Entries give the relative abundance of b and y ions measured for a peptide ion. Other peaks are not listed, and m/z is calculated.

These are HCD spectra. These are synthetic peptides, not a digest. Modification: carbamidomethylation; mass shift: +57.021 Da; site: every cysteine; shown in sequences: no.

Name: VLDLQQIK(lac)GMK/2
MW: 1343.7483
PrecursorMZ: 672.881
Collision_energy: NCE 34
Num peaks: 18
147.113 20 y1
213.160 35 b2
278.153 5 y2
328.187 72 b3
335.175 38 y3
441.271 4 b4
452.750 2 y7 2+
509.292 2 y8 2+
535.291 65 y4
569.329 3 b5
648.375 37 y5
697.388 3 b6
776.433 44 y6
810.472 1 b7
904.492 45 y7
1017.576 32 y8
1132.603 100 y9
1245.687 13 y10

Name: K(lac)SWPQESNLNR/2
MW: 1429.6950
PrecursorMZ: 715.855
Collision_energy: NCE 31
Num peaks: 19
175.119 8 y1
288.155 22 b2
289.162 8 y2
402.246 3 y3
430.715 1 y7 2+
474.235 26 b3
479.241 16 y8 2+
516.289 4 y4
571.287 1 b4
571.777 1 b9 2+
572.281 11 y9 2+
603.321 8 y5
732.363 7 y6
860.422 8 y7
915.421 1 b7
957.475 100 y8
1142.548 1 b9
1143.554 9 y9
1230.586 11 y10

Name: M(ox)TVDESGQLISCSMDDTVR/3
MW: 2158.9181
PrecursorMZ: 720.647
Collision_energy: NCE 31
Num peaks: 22
175.119 51 y1
249.090 27 b2
274.187 14 y2
348.159 10 b3
375.235 41 y3
463.186 13 b4
490.262 44 y4
535.716 1 y9 2+
592.228 21 b5
605.289 31 y5
679.260 11 b6
712.829 3 y12 2+
736.282 8 b7
736.329 38 y6
823.361 100 y7
864.340 72 b8
906.891 1 y16 2+
977.424 48 b9
1006.949 11 y18 2+
1090.509 2 b10
1183.508 2 y10
1296.592 3 y11

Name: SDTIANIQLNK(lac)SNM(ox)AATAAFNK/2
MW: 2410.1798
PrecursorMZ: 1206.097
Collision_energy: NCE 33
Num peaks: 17
147.113 44 y1
261.156 71 y2
304.114 94 b3
408.224 40 y3
417.198 27 b4
479.261 100 y4
550.298 79 y5
602.278 45 b6
651.346 77 y6
715.362 57 b7
722.383 37 y7
793.420 54 y8
1141.531 26 y11
1162.581 25 y21 2+
1455.690 63 y13
1568.774 28 y14
1696.832 34 y15

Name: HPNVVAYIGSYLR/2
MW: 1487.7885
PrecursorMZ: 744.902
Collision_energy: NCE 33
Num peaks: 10
175.119 82 y1
235.119 100 b2
595.320 16 y5
708.404 16 y6
871.467 28 y7
942.504 54 y8
1041.573 63 y9
1140.641 46 y10
1254.684 71 y11
1351.737 45 y12

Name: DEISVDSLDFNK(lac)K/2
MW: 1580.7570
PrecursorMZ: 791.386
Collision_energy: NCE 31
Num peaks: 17
147.113 25 y1
245.077 100 b2
347.229 9 y2
358.161 12 b3
445.193 22 b4
461.272 13 y3
544.261 1 b5
569.293 2 y9 2+
608.340 9 y4
612.809 5 y10 2+
723.367 17 y5
836.451 7 y6
859.404 1 b8
923.483 7 y7
1038.510 14 y8
1137.579 2 y9
1224.611 10 y10

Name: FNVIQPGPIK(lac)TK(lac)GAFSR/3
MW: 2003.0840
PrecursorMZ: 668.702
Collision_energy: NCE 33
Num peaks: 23
175.119 41 y1
262.119 100 b2
262.151 7 y2
361.187 58 b3
369.201 4 y6 2+
409.219 12 y3
474.271 15 b4
480.257 12 y4
519.783 9 y8 2+
537.278 74 y5
602.330 14 b5
624.851 19 y10 2+
653.362 7 y11 2+
701.888 61 y12 2+
737.394 38 y6
756.404 15 b7
838.442 100 y7
1038.558 59 y8
1151.642 10 y9
1248.695 10 y10
1305.716 11 y11
1402.769 13 y12
1530.828 5 y13

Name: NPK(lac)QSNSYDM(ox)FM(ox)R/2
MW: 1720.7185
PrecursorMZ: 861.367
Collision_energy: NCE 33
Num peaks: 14
175.119 44 y1
212.103 28 b2
322.154 12 y2
412.219 100 b3
469.223 16 y3
540.278 13 b4
616.258 22 y4
627.310 11 b5
731.285 16 y5
804.345 16 y12 2+
894.348 13 y6
981.380 19 y7
1095.423 15 y8
1310.514 46 y10

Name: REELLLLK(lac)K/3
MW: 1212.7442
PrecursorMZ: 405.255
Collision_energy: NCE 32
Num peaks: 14
147.113 17 y1
230.660 3 y3 2+
286.151 6 b2
287.202 5 y4 2+
321.184 1 b5 2+
343.744 2 y5 2+
347.229 52 y2
415.194 50 b3
460.313 66 y3
528.278 100 b4
573.397 68 y4
641.362 66 b5
686.481 7 y5
754.446 8 b6

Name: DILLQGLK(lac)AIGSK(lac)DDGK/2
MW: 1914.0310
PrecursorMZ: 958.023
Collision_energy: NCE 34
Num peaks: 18
147.113 13 y1
204.134 9 y2
229.118 100 b2
319.161 10 y3
342.202 73 b3
434.188 14 y4
455.286 10 b4
634.304 11 y5
640.366 12 b6
721.336 10 y6
778.358 97 y7
891.442 22 y8
962.479 50 y9
1162.595 38 y10
1275.679 12 y11
1332.701 51 y12
1460.759 10 y13
1573.843 14 y14

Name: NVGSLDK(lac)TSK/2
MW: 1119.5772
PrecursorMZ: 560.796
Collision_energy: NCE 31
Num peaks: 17
147.113 10 y1
214.119 37 b2
234.145 3 y2
271.140 4 b3
335.193 6 y3
358.172 2 b4
382.213 1 y6 2+
425.729 1 y7 2+
454.240 1 y8 2+
503.774 2 y9 2+
535.309 9 y4
650.336 13 y5
763.420 12 y6
850.452 13 y7
887.447 1 b8
907.473 100 y8
1006.542 1 y9

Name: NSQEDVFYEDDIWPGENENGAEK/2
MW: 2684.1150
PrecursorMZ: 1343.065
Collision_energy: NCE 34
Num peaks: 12
147.113 3 y1
202.082 3 b2
276.155 3 y2
330.141 7 b3
459.183 6 b4
518.257 10 y5
574.210 10 b5
673.279 7 b6
761.342 11 y7
947.406 6 y9
1044.459 100 y10
1230.539 30 y11